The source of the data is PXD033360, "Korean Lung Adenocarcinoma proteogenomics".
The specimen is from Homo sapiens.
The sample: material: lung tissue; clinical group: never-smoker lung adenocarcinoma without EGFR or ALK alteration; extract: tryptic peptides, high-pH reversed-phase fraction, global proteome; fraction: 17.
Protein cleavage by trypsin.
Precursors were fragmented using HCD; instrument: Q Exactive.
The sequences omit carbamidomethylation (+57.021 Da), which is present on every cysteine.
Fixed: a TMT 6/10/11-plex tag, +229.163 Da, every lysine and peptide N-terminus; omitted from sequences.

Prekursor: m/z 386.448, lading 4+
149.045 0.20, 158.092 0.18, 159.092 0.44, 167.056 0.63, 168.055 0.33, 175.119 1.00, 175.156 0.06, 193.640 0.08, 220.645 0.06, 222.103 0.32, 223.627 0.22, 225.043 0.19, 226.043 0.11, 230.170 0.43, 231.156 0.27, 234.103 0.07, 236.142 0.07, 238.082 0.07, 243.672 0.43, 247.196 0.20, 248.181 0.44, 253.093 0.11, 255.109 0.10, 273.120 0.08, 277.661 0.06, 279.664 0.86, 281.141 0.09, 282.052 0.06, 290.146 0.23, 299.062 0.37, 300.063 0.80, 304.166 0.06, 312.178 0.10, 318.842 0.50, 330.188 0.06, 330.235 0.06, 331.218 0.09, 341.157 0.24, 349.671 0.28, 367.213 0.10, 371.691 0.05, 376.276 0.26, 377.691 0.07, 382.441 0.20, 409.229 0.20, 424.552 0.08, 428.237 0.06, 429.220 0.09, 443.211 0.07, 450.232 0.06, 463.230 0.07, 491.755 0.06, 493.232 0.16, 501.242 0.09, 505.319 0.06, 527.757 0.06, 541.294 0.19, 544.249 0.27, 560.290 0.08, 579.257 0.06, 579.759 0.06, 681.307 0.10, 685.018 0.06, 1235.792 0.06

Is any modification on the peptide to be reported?
The answer is no.

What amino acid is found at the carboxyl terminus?
That is arginine (R).

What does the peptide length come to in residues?
The peptide has 10 residues.

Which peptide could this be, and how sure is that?
1. RGDTWHDRDR	99%

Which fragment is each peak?
y(1) = 175.12; y(2) = 290.15; y(3)^2+ = 223.63; y(4)^2+ = 281.14; y(5)^2+ = 349.67; y(7)^2+ = 493.23; y(9)^2+ = 579.26; b(1)^2+ = 193.64; b(3)^2+ = 279.66; b(4)^2+ = 330.19; b(6)^2+ = 491.76; y(1)-NH3 = 158.09; y(2)-NH3 = 273.12; y(3)-H2O = 428.24; y(3)-NH3 = 429.22; y(4)-NH3 = 544.25; y(5)-NH3 = 681.31; y(5)-NH3^2+ = 341.16; b(3)-NH3 = 541.29; W immonium = 159.09; whole tag = 230.17; y(9)^2+ isotope = 579.76

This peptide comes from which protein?
Nuclear RNA export factor 1 (NXF1, Q9UBU9), residues 82 to 91.